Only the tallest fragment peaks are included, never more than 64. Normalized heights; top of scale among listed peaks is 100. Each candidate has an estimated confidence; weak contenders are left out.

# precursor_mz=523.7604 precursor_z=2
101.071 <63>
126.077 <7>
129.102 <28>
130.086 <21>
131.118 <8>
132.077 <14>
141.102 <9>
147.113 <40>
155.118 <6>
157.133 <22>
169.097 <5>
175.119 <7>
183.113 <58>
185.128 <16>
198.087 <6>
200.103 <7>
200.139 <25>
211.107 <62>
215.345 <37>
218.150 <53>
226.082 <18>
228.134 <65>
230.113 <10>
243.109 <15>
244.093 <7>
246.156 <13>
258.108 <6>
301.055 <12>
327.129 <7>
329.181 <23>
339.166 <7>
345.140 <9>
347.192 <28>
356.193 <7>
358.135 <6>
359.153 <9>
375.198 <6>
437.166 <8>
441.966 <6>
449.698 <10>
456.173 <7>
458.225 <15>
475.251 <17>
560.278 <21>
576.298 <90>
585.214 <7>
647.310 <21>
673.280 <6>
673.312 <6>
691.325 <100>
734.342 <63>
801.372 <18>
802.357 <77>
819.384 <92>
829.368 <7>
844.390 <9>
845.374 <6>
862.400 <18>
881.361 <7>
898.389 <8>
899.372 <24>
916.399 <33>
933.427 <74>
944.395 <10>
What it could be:
* LNQDTQEAK - 99%
Calculated monoisotopic mass: 1045.5040 Da
Precursor error: +2.1 ppm
Backbone bonds with an ion: 8 of 8
Protein: Membrane-associated protein Vipp1 (vipp1, Q55707)
Protein's organism: Synechocystis sp.
Ions assigned:
101.07 → imm. Q
129.10 → y_1-18
130.09 → y_1-17
147.11 → y_1
200.14 → a_2
211.11 → b_2-17
218.15 → y_2
228.13 → b_2
230.11 → internal TQ
243.11 → internal NQ
244.09 → internal QD
258.11 → internal QE
327.13 → internal QDT-18
329.18 → y_3-18
339.17 → b_3-17
345.14 → internal QDT
347.19 → y_3
356.19 → b_3
358.14 → internal NQD
359.15 → internal TQE
458.23 → y_4-17
475.25 → y_4
576.30 → y_5
673.31 → y_6-18
691.33 → y_6
801.37 → y_7-18
802.36 → y_7-17
819.38 → y_7
829.37 → b_7
916.40 → y_8-17
933.43 → y_8

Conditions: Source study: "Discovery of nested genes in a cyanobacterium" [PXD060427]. The sample was sourced from Synechocystis sp. PCC 6803. Sample details: strain: PCC 6803; material: cells; genotype: wild type with plasmid pVZ322S expressing Slr1079-3xFLAG; treatment: bait: Slr1079-3xFLAG; time: 24 h after rhamnose induction; medium: CD medium (high-density cultivation); extract: anti-FLAG co-immunoprecipitation eluate. Digestion protease: trypsin. Mass spectrometer: Q Exactive HF. Fragments with a clear isotope pattern were recalculated as singly charged ions.